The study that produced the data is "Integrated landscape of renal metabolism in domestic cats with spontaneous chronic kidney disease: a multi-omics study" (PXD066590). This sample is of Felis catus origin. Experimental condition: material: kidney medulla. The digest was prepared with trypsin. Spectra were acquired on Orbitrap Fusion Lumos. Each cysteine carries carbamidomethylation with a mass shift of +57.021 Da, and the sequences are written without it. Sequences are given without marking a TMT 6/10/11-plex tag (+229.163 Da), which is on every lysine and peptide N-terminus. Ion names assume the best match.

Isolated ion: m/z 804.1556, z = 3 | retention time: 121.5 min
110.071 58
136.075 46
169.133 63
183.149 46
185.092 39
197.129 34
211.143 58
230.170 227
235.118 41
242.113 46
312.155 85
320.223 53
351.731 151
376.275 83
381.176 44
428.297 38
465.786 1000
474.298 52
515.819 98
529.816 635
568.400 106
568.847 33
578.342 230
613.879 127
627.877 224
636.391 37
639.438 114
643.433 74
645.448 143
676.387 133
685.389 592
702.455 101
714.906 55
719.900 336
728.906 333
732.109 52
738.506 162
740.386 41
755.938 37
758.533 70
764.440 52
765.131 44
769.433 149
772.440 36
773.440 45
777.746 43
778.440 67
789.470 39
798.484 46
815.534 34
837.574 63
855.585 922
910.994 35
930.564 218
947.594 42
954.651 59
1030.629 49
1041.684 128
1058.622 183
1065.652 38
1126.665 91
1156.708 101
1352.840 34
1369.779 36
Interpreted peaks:
645.448 → y4
758.533 → y5 +L
855.585 → y6 +P
428.297 → y6++
954.651 → y7 +V
1041.684 → y8 +S
1156.708 → y9 +D
1352.840 → y11 +PV
702.455 → b2 +KD
351.731 → b2++
815.534 → b3 +L
930.564 → b4 +D
465.786 → b4++
1058.622 → b5 +Q
529.816 → b5++
578.342 → b6++ +P
627.877 → b7++ +V
1369.779 → b8 +D
685.389 → b8++
728.906 → b9++ +S
778.440 → b10++ +V
676.387 → b8-H2O++
719.900 → b9-H2O++
769.433 → b10-H2O++
1030.629 → a5
798.484 → p-NH3+++
169.133 → internal-PV-CO
183.149 → internal-PL-CO
197.129 → internal-PV
211.143 → internal-PL
312.155 → internal-PVD
568.400 → internal-PLK
639.438 → internal-PLKA
738.506 → internal-PLKAV
230.170 → intact tag
Candidates: {"KDLDQPVDSVPLKAVV": 0.99}
Chemical formula: C101[13C]12H191N22[15N]3O31; Calculated mass: 2409.4451 Da; Precursor mass error: -0.1 ppm; Intensity explained: 82%; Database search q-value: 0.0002; Organism: Felis catus; Observed mass: 2409.445 Da; Stretches of unproven order: K1-D2, K13-V16